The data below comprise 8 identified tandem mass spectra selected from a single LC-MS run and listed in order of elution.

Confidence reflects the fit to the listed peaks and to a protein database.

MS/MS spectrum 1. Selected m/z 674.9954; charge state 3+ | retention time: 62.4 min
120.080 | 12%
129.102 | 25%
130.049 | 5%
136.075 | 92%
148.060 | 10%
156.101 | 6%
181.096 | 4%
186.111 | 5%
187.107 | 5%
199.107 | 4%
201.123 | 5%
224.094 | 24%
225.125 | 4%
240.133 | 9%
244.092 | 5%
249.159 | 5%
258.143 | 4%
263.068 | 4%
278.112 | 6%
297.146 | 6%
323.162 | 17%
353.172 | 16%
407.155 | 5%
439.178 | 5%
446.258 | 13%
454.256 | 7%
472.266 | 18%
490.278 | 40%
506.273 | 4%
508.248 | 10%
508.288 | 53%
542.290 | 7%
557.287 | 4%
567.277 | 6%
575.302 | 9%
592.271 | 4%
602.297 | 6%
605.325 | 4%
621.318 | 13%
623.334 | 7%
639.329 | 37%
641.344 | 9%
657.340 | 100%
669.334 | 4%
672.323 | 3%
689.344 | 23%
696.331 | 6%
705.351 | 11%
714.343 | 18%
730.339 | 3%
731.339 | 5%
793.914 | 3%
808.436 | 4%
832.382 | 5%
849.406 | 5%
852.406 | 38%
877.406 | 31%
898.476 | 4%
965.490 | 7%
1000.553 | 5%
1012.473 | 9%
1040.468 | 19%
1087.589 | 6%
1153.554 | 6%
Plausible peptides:
1. EPTEKFYYIYNEKGLE (good)
Matched peaks:
120.080 | 12% immonium F
129.102 | 25% n/a
130.049 | 5% y1-H2O
136.075 | 92% immonium Y
148.060 | 10% y1
156.101 | 6% n/a
181.096 | 4% n/a
186.111 | 5% n/a
187.107 | 5% n/a
199.107 | 4% a2
201.123 | 5% n/a
224.094 | 24% n/a
225.125 | 4% n/a
240.133 | 9% n/a
244.092 | 5% n/a
249.159 | 5% n/a
258.143 | 4% n/a
263.068 | 4% n/a
278.112 | 6% n/a
297.146 | 6% n/a
323.162 | 17% n/a
353.172 | 16% n/a
407.155 | 5% int(YNE)
439.178 | 5% b4-H2O
446.258 | 13% y4
454.256 | 7% n/a
472.266 | 18% n/a
490.278 | 40% n/a
506.273 | 4% n/a
508.248 | 10% n/a
508.288 | 53% n/a
542.290 | 7% n/a
557.287 | 4% y5-H2O
567.277 | 6% b5-H2O
575.302 | 9% y5
592.271 | 4% n/a
602.297 | 6% int(KFYY)
605.325 | 4% n/a
621.318 | 13% n/a
623.334 | 7% n/a
639.329 | 37% n/a
641.344 | 9% n/a
657.340 | 100% n/a
669.334 | 4% n/a
672.323 | 3% y6-NH3
689.344 | 23% y6
696.331 | 6% n/a
705.351 | 11% n/a
714.343 | 18% b6-H2O
730.339 | 3% n/a
731.339 | 5% n/a
793.914 | 3% n/a
808.436 | 4% n/a
832.382 | 5% n/a
849.406 | 5% n/a
852.406 | 38% y7
877.406 | 31% b7-H2O
898.476 | 4% n/a
965.490 | 7% y8
1000.553 | 5% n/a
1012.473 | 9% n/a
1040.468 | 19% b8-H2O
1087.589 | 6% n/a
1153.554 | 6% b9-H2O

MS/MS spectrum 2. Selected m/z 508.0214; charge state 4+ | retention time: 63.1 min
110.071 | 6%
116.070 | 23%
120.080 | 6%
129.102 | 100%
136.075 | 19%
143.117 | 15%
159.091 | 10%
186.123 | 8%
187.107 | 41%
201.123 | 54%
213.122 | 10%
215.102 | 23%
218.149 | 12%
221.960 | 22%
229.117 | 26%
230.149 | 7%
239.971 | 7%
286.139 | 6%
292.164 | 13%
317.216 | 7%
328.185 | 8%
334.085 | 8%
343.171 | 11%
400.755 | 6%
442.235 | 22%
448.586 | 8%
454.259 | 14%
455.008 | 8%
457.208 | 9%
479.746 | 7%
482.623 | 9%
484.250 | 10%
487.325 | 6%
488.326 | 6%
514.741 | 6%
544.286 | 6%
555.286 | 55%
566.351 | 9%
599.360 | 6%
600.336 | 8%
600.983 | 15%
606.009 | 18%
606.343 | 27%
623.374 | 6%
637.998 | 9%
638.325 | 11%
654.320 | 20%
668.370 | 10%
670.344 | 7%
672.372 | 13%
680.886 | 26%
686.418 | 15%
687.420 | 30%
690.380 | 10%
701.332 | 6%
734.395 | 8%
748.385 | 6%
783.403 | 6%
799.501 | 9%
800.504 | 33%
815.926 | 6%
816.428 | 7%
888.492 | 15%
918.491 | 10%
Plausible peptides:
1. VEGIYKVEIDTKSYWKA (firm)
Matched peaks:
110.071 | 6% n/a
116.070 | 23% n/a
120.080 | 6% n/a
129.102 | 100% n/a
136.075 | 19% immonium Y
143.117 | 15% n/a
159.091 | 10% immonium W
186.123 | 8% n/a
187.107 | 41% n/a
201.123 | 54% a2
213.122 | 10% n/a
215.102 | 23% n/a
218.149 | 12% y2
221.960 | 22% n/a
229.117 | 26% b2
230.149 | 7% n/a
239.971 | 7% n/a
286.139 | 6% b3
292.164 | 13% n/a
317.216 | 7% n/a
328.185 | 8% n/a
334.085 | 8% n/a
343.171 | 11% n/a
400.755 | 6% n/a
442.235 | 22% y7(2+)
448.586 | 8% n/a
454.259 | 14% n/a
455.008 | 8% n/a
457.208 | 9% n/a
479.746 | 7% n/a
482.623 | 9% n/a
484.250 | 10% n/a
487.325 | 6% n/a
488.326 | 6% n/a
514.741 | 6% n/a
544.286 | 6% y13(3+)
555.286 | 55% n/a
566.351 | 9% n/a
599.360 | 6% n/a
600.336 | 8% n/a
600.983 | 15% y15(3+)
606.009 | 18% n/a
606.343 | 27% n/a
623.374 | 6% n/a
637.998 | 9% n/a
638.325 | 11% n/a
654.320 | 20% y5
668.370 | 10% n/a
670.344 | 7% y11(2+)
672.372 | 13% b6-H2O
680.886 | 26% n/a
686.418 | 15% n/a
687.420 | 30% n/a
690.380 | 10% b6
701.332 | 6% n/a
734.395 | 8% y12(2+)
748.385 | 6% n/a
783.403 | 6% n/a
799.501 | 9% n/a
800.504 | 33% n/a
815.926 | 6% y13(2+)
816.428 | 7% y13(2+) iso1
888.492 | 15% n/a
918.491 | 10% b8

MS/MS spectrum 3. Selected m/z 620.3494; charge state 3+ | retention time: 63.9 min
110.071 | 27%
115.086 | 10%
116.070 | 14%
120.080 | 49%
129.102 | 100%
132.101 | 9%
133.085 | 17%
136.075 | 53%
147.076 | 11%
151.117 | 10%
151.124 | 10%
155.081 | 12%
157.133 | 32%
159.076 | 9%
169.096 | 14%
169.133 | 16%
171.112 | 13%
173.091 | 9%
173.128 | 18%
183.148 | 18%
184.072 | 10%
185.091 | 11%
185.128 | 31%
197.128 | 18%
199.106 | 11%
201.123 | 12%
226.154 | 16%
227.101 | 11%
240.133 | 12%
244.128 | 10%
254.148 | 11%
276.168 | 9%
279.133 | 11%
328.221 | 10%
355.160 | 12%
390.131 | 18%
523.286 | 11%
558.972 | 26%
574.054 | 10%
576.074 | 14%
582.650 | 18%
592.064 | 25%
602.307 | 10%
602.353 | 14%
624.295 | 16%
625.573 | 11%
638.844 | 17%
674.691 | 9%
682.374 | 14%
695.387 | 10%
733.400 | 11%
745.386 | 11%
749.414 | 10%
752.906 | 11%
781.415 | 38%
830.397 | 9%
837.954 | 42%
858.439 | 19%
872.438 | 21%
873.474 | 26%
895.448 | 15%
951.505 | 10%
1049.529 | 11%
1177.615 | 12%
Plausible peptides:
1. IAIGDLVKSTLGPKGM[Oxidation]DK (good)
Matched peaks:
110.071 | 27% n/a
115.086 | 10% n/a
116.070 | 14% n/a
120.080 | 49% n/a
129.102 | 100% y1-H2O
132.101 | 9% n/a
133.085 | 17% n/a
136.075 | 53% n/a
147.076 | 11% n/a
151.117 | 10% n/a
151.124 | 10% n/a
155.081 | 12% n/a
157.133 | 32% a2
159.076 | 9% n/a
169.096 | 14% n/a
169.133 | 16% n/a
171.112 | 13% n/a
173.091 | 9% n/a
173.128 | 18% n/a
183.148 | 18% n/a
184.072 | 10% n/a
185.091 | 11% n/a
185.128 | 31% b2
197.128 | 18% n/a
199.106 | 11% n/a
201.123 | 12% n/a
226.154 | 16% n/a
227.101 | 11% n/a
240.133 | 12% n/a
244.128 | 10% y2-H2O
254.148 | 11% n/a
276.168 | 9% n/a
279.133 | 11% n/a
328.221 | 10% n/a
355.160 | 12% n/a
390.131 | 18% n/a
523.286 | 11% n/a
558.972 | 26% y16(3+)
574.054 | 10% n/a
576.074 | 14% n/a
582.650 | 18% y17(3+)
592.064 | 25% n/a
602.307 | 10% n/a
602.353 | 14% n/a
624.295 | 16% n/a
625.573 | 11% n/a
638.844 | 17% y12(2+)
674.691 | 9% n/a
682.374 | 14% n/a
695.387 | 10% y13(2+)
733.400 | 11% n/a
745.386 | 11% n/a
749.414 | 10% y15-CH4SO(2+)
752.906 | 11% y14(2+)
781.415 | 38% y15(2+)
830.397 | 9% n/a
837.954 | 42% y16(2+)
858.439 | 19% n/a
872.438 | 21% n/a
873.474 | 26% y17(2+)
895.448 | 15% n/a
951.505 | 10% n/a
1049.529 | 11% y10
1177.615 | 12% y11

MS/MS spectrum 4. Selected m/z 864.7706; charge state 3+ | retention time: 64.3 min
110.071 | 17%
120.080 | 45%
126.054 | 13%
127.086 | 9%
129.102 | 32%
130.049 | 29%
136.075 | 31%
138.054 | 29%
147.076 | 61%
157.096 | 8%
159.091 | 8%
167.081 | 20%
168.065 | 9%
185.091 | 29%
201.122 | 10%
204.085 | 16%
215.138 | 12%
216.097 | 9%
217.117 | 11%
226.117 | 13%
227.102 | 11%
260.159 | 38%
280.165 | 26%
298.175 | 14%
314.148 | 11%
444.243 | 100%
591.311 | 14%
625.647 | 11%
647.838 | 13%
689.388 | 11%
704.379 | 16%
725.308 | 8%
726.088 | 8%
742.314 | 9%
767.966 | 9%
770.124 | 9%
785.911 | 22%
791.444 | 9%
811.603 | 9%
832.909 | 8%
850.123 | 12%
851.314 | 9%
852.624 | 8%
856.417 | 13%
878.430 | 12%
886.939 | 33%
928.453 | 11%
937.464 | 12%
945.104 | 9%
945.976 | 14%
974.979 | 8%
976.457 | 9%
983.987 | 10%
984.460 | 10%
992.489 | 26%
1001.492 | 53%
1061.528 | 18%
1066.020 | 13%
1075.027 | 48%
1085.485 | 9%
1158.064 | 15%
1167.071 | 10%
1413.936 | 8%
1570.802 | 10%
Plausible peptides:
1. TTTRKTPQGPPEIYSDTQFPSLQ (good)
Matched peaks:
110.071 | 17% n/a
120.080 | 45% immonium F
126.054 | 13% n/a
127.086 | 9% n/a
129.102 | 32% n/a
130.049 | 29% y1-NH3
136.075 | 31% immonium Y
138.054 | 29% n/a
147.076 | 61% y1
157.096 | 8% n/a
159.091 | 8% n/a
167.081 | 20% n/a
168.065 | 9% n/a
185.091 | 29% b2-H2O
201.122 | 10% int(SL)
204.085 | 16% n/a
215.138 | 12% n/a
216.097 | 9% n/a
217.117 | 11% n/a
226.117 | 13% int(PQ)
227.102 | 11% int(PE)
260.159 | 38% y2
280.165 | 26% int(PSL-H2O)
298.175 | 14% int(PSL)
314.148 | 11% n/a
444.243 | 100% y4
591.311 | 14% y5
625.647 | 11% n/a
647.838 | 13% b12(2+)
689.388 | 11% b6
704.379 | 16% b13(2+)
725.308 | 8% n/a
726.088 | 8% n/a
742.314 | 9% n/a
767.966 | 9% n/a
770.124 | 9% n/a
785.911 | 22% b14(2+)
791.444 | 9% n/a
811.603 | 9% n/a
832.909 | 8% n/a
850.123 | 12% n/a
851.314 | 9% n/a
852.624 | 8% n/a
856.417 | 13% n/a
878.430 | 12% b16-NH3(2+)
886.939 | 33% b16(2+)
928.453 | 11% b17-H2O(2+)
937.464 | 12% b17(2+)
945.104 | 9% n/a
945.976 | 14% n/a
974.979 | 8% n/a
976.457 | 9% n/a
983.987 | 10% n/a
984.460 | 10% n/a
992.489 | 26% b18-H2O(2+)
1001.492 | 53% b18(2+)
1061.528 | 18% n/a
1066.020 | 13% b19-H2O(2+)
1075.027 | 48% b19(2+)
1085.485 | 9% n/a
1158.064 | 15% b21-H2O(2+)
1167.071 | 10% b21(2+)
1413.936 | 8% n/a
1570.802 | 10% b14

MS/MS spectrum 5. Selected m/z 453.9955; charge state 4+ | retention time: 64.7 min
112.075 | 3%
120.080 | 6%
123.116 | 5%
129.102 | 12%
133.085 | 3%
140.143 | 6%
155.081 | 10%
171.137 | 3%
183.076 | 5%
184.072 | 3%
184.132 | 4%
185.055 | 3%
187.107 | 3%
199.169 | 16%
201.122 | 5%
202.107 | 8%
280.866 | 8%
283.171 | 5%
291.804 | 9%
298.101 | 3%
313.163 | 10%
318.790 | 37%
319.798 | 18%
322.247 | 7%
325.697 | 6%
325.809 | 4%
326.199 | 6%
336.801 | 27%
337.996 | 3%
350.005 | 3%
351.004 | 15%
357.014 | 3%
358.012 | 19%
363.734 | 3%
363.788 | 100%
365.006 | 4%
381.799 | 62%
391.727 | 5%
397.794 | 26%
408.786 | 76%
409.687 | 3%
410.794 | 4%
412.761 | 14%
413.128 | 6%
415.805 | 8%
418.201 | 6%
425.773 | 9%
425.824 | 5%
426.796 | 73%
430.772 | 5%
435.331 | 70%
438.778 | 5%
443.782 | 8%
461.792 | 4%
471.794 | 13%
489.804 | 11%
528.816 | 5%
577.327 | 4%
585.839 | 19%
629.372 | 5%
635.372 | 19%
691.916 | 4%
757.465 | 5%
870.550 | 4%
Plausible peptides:
1. EADDIVNWLKKRTGPA (good)
Matched peaks:
112.075 | 3% n/a
120.080 | 6% n/a
123.116 | 5% n/a
129.102 | 12% n/a
133.085 | 3% n/a
140.143 | 6% n/a
155.081 | 10% n/a
171.137 | 3% n/a
183.076 | 5% b2-H2O
184.072 | 3% n/a
184.132 | 4% n/a
185.055 | 3% n/a
187.107 | 3% y2
199.169 | 16% n/a
201.122 | 5% n/a
202.107 | 8% n/a
280.866 | 8% n/a
283.171 | 5% n/a
291.804 | 9% n/a
298.101 | 3% b3-H2O
313.163 | 10% n/a
318.790 | 37% n/a
319.798 | 18% n/a
322.247 | 7% n/a
325.697 | 6% n/a
325.809 | 4% n/a
326.199 | 6% n/a
336.801 | 27% n/a
337.996 | 3% n/a
350.005 | 3% n/a
351.004 | 15% n/a
357.014 | 3% n/a
358.012 | 19% n/a
363.734 | 3% n/a
363.788 | 100% n/a
365.006 | 4% n/a
381.799 | 62% n/a
391.727 | 5% n/a
397.794 | 26% n/a
408.786 | 76% n/a
409.687 | 3% n/a
410.794 | 4% n/a
412.761 | 14% n/a
413.128 | 6% b4-H2O
415.805 | 8% n/a
418.201 | 6% n/a
425.773 | 9% n/a
425.824 | 5% n/a
426.796 | 73% n/a
430.772 | 5% n/a
435.331 | 70% n/a
438.778 | 5% n/a
443.782 | 8% n/a
461.792 | 4% n/a
471.794 | 13% n/a
489.804 | 11% n/a
528.816 | 5% y9(2+)
577.327 | 4% y10-NH3(2+)
585.839 | 19% y10(2+)
629.372 | 5% y6
635.372 | 19% y11(2+)
691.916 | 4% y12(2+)
757.465 | 5% y7
870.550 | 4% y8

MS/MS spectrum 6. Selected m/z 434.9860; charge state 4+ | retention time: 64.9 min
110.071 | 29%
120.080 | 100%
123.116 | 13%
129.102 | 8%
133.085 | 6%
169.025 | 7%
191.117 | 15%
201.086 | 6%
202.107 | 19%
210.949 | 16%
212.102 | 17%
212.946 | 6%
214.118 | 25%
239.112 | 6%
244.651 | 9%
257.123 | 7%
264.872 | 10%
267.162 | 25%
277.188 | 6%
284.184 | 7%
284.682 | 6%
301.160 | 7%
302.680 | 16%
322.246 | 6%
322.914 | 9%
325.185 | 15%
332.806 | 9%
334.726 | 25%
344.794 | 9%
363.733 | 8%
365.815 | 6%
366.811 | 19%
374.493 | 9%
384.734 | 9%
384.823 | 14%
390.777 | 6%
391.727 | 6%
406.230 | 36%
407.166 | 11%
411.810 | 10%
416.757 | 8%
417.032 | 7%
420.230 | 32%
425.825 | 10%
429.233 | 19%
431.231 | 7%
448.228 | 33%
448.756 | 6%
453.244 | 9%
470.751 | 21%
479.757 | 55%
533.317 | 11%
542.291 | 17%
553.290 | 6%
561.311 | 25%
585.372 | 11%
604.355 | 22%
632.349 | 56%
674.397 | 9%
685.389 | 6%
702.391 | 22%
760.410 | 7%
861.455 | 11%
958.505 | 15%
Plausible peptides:
1. GRSFLAFPTLRAYHT (firm)
Matched peaks:
110.071 | 29% immonium H
120.080 | 100% immonium F
123.116 | 13% n/a
129.102 | 8% n/a
133.085 | 6% n/a
169.025 | 7% n/a
191.117 | 15% n/a
201.086 | 6% n/a
202.107 | 19% n/a
210.949 | 16% n/a
212.102 | 17% n/a
212.946 | 6% n/a
214.118 | 25% n/a
239.112 | 6% y2-H2O
244.651 | 9% n/a
257.123 | 7% y2
264.872 | 10% n/a
267.162 | 25% n/a
277.188 | 6% n/a
284.184 | 7% n/a
284.682 | 6% n/a
301.160 | 7% b3
302.680 | 16% n/a
322.246 | 6% n/a
322.914 | 9% n/a
325.185 | 15% n/a
332.806 | 9% n/a
334.726 | 25% n/a
344.794 | 9% n/a
363.733 | 8% n/a
365.815 | 6% n/a
366.811 | 19% n/a
374.493 | 9% n/a
384.734 | 9% n/a
384.823 | 14% n/a
390.777 | 6% n/a
391.727 | 6% n/a
406.230 | 36% n/a
407.166 | 11% n/a
411.810 | 10% n/a
416.757 | 8% n/a
417.032 | 7% n/a
420.230 | 32% a4
425.825 | 10% n/a
429.233 | 19% n/a
431.231 | 7% y7(2+)
448.228 | 33% b4
448.756 | 6% n/a
453.244 | 9% n/a
470.751 | 21% y8-H2O(2+)
479.757 | 55% y8(2+)
533.317 | 11% a5
542.291 | 17% n/a
553.290 | 6% y9(2+)
561.311 | 25% b5
585.372 | 11% n/a
604.355 | 22% a6
632.349 | 56% b6
674.397 | 9% n/a
685.389 | 6% n/a
702.391 | 22% int(PTLRAY)
760.410 | 7% y6
861.455 | 11% y7
958.505 | 15% y8

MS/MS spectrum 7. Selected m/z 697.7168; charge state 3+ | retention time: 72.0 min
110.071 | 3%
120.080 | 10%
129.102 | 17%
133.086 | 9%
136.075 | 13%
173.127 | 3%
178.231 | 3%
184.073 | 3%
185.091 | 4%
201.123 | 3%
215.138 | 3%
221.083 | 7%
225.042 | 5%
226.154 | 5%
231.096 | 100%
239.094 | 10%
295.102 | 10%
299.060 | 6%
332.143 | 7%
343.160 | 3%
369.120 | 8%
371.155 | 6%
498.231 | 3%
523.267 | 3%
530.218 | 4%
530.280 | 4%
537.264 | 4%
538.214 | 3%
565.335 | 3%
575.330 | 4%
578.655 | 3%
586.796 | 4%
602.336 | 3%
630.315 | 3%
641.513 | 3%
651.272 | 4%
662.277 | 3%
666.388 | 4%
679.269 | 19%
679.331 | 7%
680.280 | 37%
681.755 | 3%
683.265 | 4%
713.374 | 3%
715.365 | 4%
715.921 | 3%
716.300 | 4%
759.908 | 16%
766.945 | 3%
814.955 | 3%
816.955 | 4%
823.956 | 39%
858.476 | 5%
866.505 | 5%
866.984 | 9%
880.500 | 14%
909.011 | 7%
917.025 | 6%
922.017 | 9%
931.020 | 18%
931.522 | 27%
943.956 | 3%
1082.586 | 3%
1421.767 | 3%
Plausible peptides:
1. KPPLEPRLGELTVTDITPD (good)
Matched peaks:
110.071 | 3% n/a
120.080 | 10% n/a
129.102 | 17% n/a
133.086 | 9% n/a
136.075 | 13% n/a
173.127 | 3% n/a
178.231 | 3% n/a
184.073 | 3% n/a
185.091 | 4% n/a
201.123 | 3% n/a
215.138 | 3% n/a
221.083 | 7% n/a
225.042 | 5% n/a
226.154 | 5% b2
231.096 | 100% y2
239.094 | 10% n/a
295.102 | 10% n/a
299.060 | 6% n/a
332.143 | 7% y3
343.160 | 3% n/a
369.120 | 8% n/a
371.155 | 6% n/a
498.231 | 3% n/a
523.267 | 3% n/a
530.218 | 4% n/a
530.280 | 4% n/a
537.264 | 4% n/a
538.214 | 3% n/a
565.335 | 3% b5
575.330 | 4% n/a
578.655 | 3% n/a
586.796 | 4% n/a
602.336 | 3% n/a
630.315 | 3% n/a
641.513 | 3% n/a
651.272 | 4% n/a
662.277 | 3% n/a
666.388 | 4% b12(2+)
679.269 | 19% n/a
679.331 | 7% n/a
680.280 | 37% n/a
681.755 | 3% n/a
683.265 | 4% n/a
713.374 | 3% n/a
715.365 | 4% n/a
715.921 | 3% b13(2+)
716.300 | 4% n/a
759.908 | 16% n/a
766.945 | 3% n/a
814.955 | 3% b15-H2O(2+)
816.955 | 4% n/a
823.956 | 39% b15(2+)
858.476 | 5% n/a
866.505 | 5% n/a
866.984 | 9% n/a
880.500 | 14% b16(2+)
909.011 | 7% n/a
917.025 | 6% n/a
922.017 | 9% b17-H2O(2+)
931.020 | 18% b17(2+)
931.522 | 27% b17(2+) iso1
943.956 | 3% n/a
1082.586 | 3% n/a
1421.767 | 3% n/a

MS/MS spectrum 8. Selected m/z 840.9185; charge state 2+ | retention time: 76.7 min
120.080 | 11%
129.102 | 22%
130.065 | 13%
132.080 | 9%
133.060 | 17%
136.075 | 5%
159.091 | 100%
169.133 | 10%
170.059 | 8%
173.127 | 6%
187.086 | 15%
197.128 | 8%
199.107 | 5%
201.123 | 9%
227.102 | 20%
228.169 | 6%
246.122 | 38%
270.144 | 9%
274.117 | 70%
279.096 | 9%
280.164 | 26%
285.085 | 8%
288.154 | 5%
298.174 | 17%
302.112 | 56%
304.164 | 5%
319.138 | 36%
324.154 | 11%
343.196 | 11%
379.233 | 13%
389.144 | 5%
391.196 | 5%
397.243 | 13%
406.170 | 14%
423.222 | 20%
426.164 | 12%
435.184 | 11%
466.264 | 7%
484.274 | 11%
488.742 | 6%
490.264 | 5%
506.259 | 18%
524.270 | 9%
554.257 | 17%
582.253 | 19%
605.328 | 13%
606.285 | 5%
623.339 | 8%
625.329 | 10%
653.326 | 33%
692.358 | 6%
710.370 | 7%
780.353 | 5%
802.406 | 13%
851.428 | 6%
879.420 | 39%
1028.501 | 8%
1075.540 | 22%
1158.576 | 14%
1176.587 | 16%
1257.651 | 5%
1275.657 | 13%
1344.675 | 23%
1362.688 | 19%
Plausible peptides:
1. VKDYFPEPVTVSWN (firm)
Matched peaks:
120.080 | 11% immonium F
129.102 | 22% n/a
130.065 | 13% n/a
132.080 | 9% n/a
133.060 | 17% y1
136.075 | 5% immonium Y
159.091 | 100% immonium W
169.133 | 10% int(PV-CO)
170.059 | 8% n/a
173.127 | 6% int(VT-CO)
187.086 | 15% n/a
197.128 | 8% int(PV)
199.107 | 5% int(PE-CO)
201.123 | 9% int(VT)
227.102 | 20% int(PE)
228.169 | 6% b2
246.122 | 38% int(SW-CO)
270.144 | 9% int(TVS-H2O)
274.117 | 70% int(SW)
279.096 | 9% int(DY)
280.164 | 26% int(PVT-H2O)
285.085 | 8% n/a
288.154 | 5% int(TVS)
298.174 | 17% int(PVT)
302.112 | 56% y2-NH3
304.164 | 5% n/a
319.138 | 36% y2
324.154 | 11% int(PEP)
343.196 | 11% b3
379.233 | 13% n/a
389.144 | 5% y3-NH3
391.196 | 5% n/a
397.243 | 13% int(PVTV)
406.170 | 14% y3
423.222 | 20% int(PEPV)
426.164 | 12% int(DYF)
435.184 | 11% n/a
466.264 | 7% n/a
484.274 | 11% int(PVTVS)
488.742 | 6% b8(2+)
490.264 | 5% n/a
506.259 | 18% b4
524.270 | 9% int(PEPVT)
554.257 | 17% int(KDYF)
582.253 | 19% n/a
605.328 | 13% n/a
606.285 | 5% y5
623.339 | 8% int(PEPVTV)
625.329 | 10% a5
653.326 | 33% b5
692.358 | 6% n/a
710.370 | 7% n/a
780.353 | 5% n/a
802.406 | 13% y7
851.428 | 6% a7
879.420 | 39% b7
1028.501 | 8% y9
1075.540 | 22% b9
1158.576 | 14% b10-H2O
1176.587 | 16% b10
1257.651 | 5% b11-H2O
1275.657 | 13% b11
1344.675 | 23% b12-H2O
1362.688 | 19% b12

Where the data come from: Origin (species): Homo sapiens. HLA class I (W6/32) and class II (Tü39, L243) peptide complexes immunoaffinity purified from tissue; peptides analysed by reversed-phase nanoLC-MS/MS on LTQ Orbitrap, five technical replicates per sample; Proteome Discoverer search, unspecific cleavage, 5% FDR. The sample: material: tumor tissue; clinical group: clear cell renal cell carcinoma; extract: HLA class II peptides (Tü39 and L243 immunoprecipitation). A protease was not used on the sample before the peptides were measured. MS instrument: LTQ Orbitrap | fragmentation: HCD.